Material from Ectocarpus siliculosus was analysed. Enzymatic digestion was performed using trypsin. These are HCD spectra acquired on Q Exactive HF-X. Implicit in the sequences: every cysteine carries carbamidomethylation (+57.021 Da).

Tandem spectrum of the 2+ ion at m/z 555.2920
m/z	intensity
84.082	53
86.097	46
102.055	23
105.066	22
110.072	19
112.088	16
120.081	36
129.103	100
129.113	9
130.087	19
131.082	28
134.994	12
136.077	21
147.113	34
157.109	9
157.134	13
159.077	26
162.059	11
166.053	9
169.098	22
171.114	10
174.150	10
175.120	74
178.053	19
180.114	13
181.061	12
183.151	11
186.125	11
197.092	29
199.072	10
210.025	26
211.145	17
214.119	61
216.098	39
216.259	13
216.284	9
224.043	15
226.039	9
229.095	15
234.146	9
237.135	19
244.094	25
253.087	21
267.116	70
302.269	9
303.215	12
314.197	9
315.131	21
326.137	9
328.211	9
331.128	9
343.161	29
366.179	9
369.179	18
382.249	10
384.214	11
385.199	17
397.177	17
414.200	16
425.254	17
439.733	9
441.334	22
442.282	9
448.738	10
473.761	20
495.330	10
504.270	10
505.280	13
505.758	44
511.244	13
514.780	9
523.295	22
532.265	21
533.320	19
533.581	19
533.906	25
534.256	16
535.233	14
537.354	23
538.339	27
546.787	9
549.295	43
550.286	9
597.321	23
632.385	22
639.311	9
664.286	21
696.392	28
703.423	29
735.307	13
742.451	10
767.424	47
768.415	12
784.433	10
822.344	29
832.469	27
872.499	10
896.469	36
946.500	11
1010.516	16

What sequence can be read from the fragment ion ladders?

The precursor, m/z 555.2920 with charge state 2+, has neutral mass 1108.569 Da.

The y series is read from the C-terminus and starts from water plus a proton (19.018):
y1 147.113: +128.095 = K
y2 303.215: +156.102 = R
y4 597.321: +294.106 = a gap, perhaps F + M(+15.99), or M + Y
y5 696.392: +99.071 = V
y6 767.424: +71.032 = A
y7 896.469: +129.045 = E
y8 1010.516: +114.047 = N
Going from the last y ion to the whole peptide (MH+): 99.06 = V

Reading the b ions from the N-terminus, with a proton (1.007) as the start:
b2 214.119: +213.112 = a gap, perhaps G + R, or N + V
b3 343.161: +129.042 = E
b4 414.200: +71.039 = A

The steps fix VNEAV[294.106 Da]RK, where a mass stands for residues that they leave open.

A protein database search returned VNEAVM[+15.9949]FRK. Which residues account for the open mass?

M[+15.9949]F accounts for the 294.106 gap (calc. 294.104).
The whole peptide comes to 1108.570 Da, against 1108.569 measured.

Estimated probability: 99%
Peak annotations: 84.082 [immonium K-NH3] | 102.055 [immonium E] | 112.088 [immonium R-NH3] | 120.081 [immonium F] | 129.103 [y1-H2O] | 129.113 [immonium R] | 130.087 [y1-NH3] | 147.113 [y1] | 186.125 [a2] | 197.092 [b2-NH3] | 214.119 [b2] | 303.215 [y2] | 315.131 [internal NEA] | 326.137 [b3-NH3] | 343.161 [b3] | 384.214 [y6++] | 397.177 [b4-NH3] | 414.200 [b4] | 439.733 [y7-H2O++] | 448.738 [y7++] | 473.761 [y8-CH4SO++] | 505.758 [y8++] | 523.295 [p-CH4SO++] | 533.320 [y4-CH4SO] | 546.787 [p-NH3++] | 550.286 [internal VM[+15.9949]FR] | 597.321 [y4] | 632.385 [y5-CH4SO] | 696.392 [y5] | 703.423 [y6-CH4SO] | 767.424 [y6] | 832.469 [y7-CH4SO] | 896.469 [y7] | 1010.516 [y8]